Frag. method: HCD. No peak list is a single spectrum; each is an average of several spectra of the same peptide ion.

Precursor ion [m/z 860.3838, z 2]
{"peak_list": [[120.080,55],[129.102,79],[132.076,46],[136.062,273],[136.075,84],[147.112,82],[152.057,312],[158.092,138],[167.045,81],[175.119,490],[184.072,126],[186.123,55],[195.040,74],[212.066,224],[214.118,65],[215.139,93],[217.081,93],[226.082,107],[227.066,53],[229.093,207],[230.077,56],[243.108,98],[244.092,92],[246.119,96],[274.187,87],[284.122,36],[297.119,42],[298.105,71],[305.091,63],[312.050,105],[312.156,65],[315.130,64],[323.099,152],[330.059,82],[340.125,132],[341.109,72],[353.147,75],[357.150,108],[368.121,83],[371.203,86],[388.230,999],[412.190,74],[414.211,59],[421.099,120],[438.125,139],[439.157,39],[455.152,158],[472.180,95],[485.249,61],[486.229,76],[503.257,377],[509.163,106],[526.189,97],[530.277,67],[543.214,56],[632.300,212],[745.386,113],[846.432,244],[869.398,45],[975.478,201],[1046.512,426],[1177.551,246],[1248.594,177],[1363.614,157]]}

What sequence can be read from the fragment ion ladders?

Taking the precursor at m/z 860.3838 with its charge of 2+, we get a neutral mass of 1718.753 Da.

Reading from the C-terminal end, the y series starts at water plus a proton (19.018):
y1 175.119: +156.101 = R
y2 274.187: +99.068 = V
y3 388.230: +114.043 = N
y4 503.257: +115.027 = a mass that would fit D
y5 632.300: +129.043 = E
y6 745.386: +113.086 = L/I
y7 846.432: +101.046 = T
y8 975.478: +129.046 = E
y9 1046.512: +71.034 = A
y10 1177.551: +131.039 = M
y11 1248.594: +71.043 = A
y12 1363.614: +115.020 = D
The last y ion falls 356.15 short of MH+, which corresponds to a gap, left open

The b-ion series, read from the N-terminus, with a start of 1.007 (one proton):
b2 229.093: +228.086 = possibly M + P, or N + N
b3 357.150: +128.057 = Q
b4 472.180: +115.030 = D
b5 543.214: +71.034 = A

What the steps support is <gap 228.086>QDAMAETLE<gap 115.027>NVR; they leave the rest open. Each L may be isoleucine.

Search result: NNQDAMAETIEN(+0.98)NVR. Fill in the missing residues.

- NN: calculated 228.086, observed 228.086
- N(+0.98): calculated 115.027, observed 115.027
Its calculated mass is 1718.753 Da, and the precursor gives 1718.753.

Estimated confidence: 95%
Labelled peaks:
y1-NH3 158.09
y1 175.12
internal-NV-CO 186.12
b2-NH3 212.07
internal-NV 214.12
internal-TI 215.14
b2 229.09
internal-N(+0.98)N 230.08
internal-NQ 243.11
internal-QD 244.09
y2 274.19
internal-QDA 315.13
b3-NH3 340.13
b3 357.15
y3-NH3 371.20
y3 388.23
b4-NH3 455.15
b4 472.18
y4-H2O 485.25
y4-NH3 486.23
y4 503.26
b5-NH3 526.19
b5 543.21
y5 632.30
y6 745.39
y7 846.43
y8 975.48
y9 1046.51
y10 1177.55
y11 1248.59
y12 1363.61